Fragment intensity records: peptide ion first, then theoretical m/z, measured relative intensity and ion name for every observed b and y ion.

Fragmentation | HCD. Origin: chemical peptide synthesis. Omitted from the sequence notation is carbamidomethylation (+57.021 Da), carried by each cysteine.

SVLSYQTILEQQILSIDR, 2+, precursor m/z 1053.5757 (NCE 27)
175.119 39 y1
187.108 29 b2
300.192 20 b3
403.230 24 y3
490.262 56 y4
603.346 47 y5
779.393 22 b7
844.489 25 y7
972.547 39 y8
1101.590 56 y9
1214.674 100 y10
1327.758 46 y11
1428.806 29 y12
1719.928 31 y14

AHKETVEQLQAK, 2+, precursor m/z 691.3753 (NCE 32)
147.113 7 y1
209.103 100 b2
218.150 15 y2
337.198 10 b3
346.208 9 y3
459.293 5 y4
466.241 14 b4
518.775 4 b9^2+
582.804 3 b10^2+
587.327 22 y10^2+
655.857 19 y11^2+
666.357 5 b6
716.394 11 y6
795.400 3 b7
815.462 9 y7
916.510 24 y8
923.458 4 b8
1036.542 6 b9
1045.552 38 y9
1164.601 4 b10
1173.647 55 y10
1235.638 2 b11

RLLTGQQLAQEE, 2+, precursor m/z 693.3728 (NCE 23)
148.060 23 y1
270.192 7 b2
277.103 58 y2
335.206 3 b6^2+
383.277 29 b3
399.235 23 b7^2+
405.162 49 y3
455.777 49 b8^2+
476.199 30 y4
484.324 18 b4
491.296 48 b9^2+
541.346 5 b5
555.325 32 b10^2+
589.283 12 y5
619.846 71 b11^2+
669.404 24 b6
717.341 6 y6
797.463 49 b7
845.400 1 y7
902.421 2 y8
910.547 81 b8
981.584 100 b9
1003.469 5 y9
1109.643 68 b10
1116.553 2 y10
1238.685 5 b11

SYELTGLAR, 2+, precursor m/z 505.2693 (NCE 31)
175.119 32 y1
251.103 59 b2
380.145 32 b3
416.262 32 y4
517.309 70 y5
630.393 69 y6
759.436 100 y7

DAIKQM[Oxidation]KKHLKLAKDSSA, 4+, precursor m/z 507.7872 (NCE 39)
177.087 96 y2
187.071 70 b2
300.155 8 b3
410.232 16 y8^2+
428.250 24 b4
480.271 29 b8^2+
507.241 58 y5
535.304 32 y10^2+
576.998 51 y15^3+
578.278 69 y6
599.351 14 y11^2+
605.342 13 b10^2+
614.693 31 y16^3+
663.399 12 y12^2+
669.390 23 b11^2+
691.362 100 y7
819.457 24 y8
831.439 33 b7

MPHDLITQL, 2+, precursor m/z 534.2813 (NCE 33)
132.102 61 y1
229.101 2 b2
241.097 2 b4^2+
260.160 17 y2
297.639 7 b5^2+
354.181 4 b6^2+
361.208 13 y3
404.705 8 b7^2+
481.186 43 b4
594.270 100 b5
707.354 86 b6
808.402 20 b7
936.461 14 b8

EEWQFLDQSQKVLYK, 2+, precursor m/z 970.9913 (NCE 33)
147.113 58 y1
259.092 61 b2
310.176 100 y2
423.260 61 y3
445.172 38 b3
522.329 27 y4
573.230 38 b4
650.424 25 y5
684.880 14 y11^2+
710.331 7 b11^2+
720.299 25 b5
778.482 10 y6
841.949 22 y13^2+
865.514 25 y7
993.573 34 y8
1108.600 80 y9
1221.684 71 y10
1368.752 69 y11
1496.811 13 y12
1518.722 10 b12

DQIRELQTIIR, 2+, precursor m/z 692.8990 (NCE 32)
175.119 26 y1
244.093 16 b2
288.203 3 y2
357.177 2 b3
401.287 2 y3
442.235 2 b7^2+
492.759 4 b8^2+
502.335 4 y4
513.278 3 b4
514.814 2 y8^2+
549.301 1 b9^2+
571.356 3 y9^2+
605.843 1 b10^2+
630.393 5 y5
635.385 100 y10^2+
642.321 3 b5
743.477 8 y6
755.405 2 b6
872.520 9 y7
883.463 3 b7
984.511 7 b8
1097.595 7 b9
1210.679 6 b10